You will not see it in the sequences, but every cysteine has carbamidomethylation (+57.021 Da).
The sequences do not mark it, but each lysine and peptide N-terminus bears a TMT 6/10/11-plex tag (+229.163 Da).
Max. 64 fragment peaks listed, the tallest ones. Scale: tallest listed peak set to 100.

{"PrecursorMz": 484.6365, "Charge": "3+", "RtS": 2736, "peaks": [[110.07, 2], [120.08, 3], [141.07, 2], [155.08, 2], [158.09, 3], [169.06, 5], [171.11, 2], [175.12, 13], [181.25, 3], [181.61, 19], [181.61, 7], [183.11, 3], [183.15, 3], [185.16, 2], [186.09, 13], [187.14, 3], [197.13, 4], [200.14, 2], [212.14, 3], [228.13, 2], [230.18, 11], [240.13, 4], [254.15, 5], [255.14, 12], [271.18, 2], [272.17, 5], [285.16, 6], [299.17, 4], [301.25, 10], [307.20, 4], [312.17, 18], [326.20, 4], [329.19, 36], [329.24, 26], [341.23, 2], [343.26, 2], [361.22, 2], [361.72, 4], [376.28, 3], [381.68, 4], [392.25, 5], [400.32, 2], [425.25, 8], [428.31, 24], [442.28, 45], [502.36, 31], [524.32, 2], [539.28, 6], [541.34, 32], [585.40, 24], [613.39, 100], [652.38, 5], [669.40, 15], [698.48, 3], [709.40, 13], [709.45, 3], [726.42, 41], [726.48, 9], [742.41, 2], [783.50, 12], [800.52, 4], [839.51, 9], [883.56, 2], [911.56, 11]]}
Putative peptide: VVGQLGQVLGPR, almost certain
Modifications: only the fixed ones; Formula: C62[13C]4H115N18[15N]O17; Calculated mass: 1450.8823 Da; Precursor error: +3.7 ppm; Explained intensity: 64%; Bond coverage: 8 of 11; Observed mass: 1450.888 Da; Stretches of unproven order: V1-Q4
Matched peaks: GP internal = 155.08, y1-17 = 158.09, LG internal = 171.11, y1 = 175.12, GQ internal = 186.09, QV-28 internal = 200.14, QV internal = 228.13, y2-17 = 255.14, y5^2 = 271.18, y2 = 272.17, VGQ internal = 285.16, GQL internal = 299.17, y3-17 = 312.17, y3 = 329.19, y4-17 = 425.25, y4 = 442.28, y5-17 = 524.32, y5 = 541.34, b4 = 613.39, y6-17 = 652.38, y6 = 669.40, y7-17 = 709.40, b5-17 = 709.45, y7 = 726.42, b5 = 726.48, b6 = 783.50, y8 = 839.51, a7 = 883.56, b7 = 911.56

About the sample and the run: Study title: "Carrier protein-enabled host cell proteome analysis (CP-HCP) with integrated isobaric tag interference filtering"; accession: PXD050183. Sample organism: Escherichia coli. Recorded for this sample: strain: DH5-alpha; material: cell lysate digest; medium: LB broth. The proteins had been digested by trypsin. Instrument used: Orbitrap Fusion. Fragmentation used: HCD.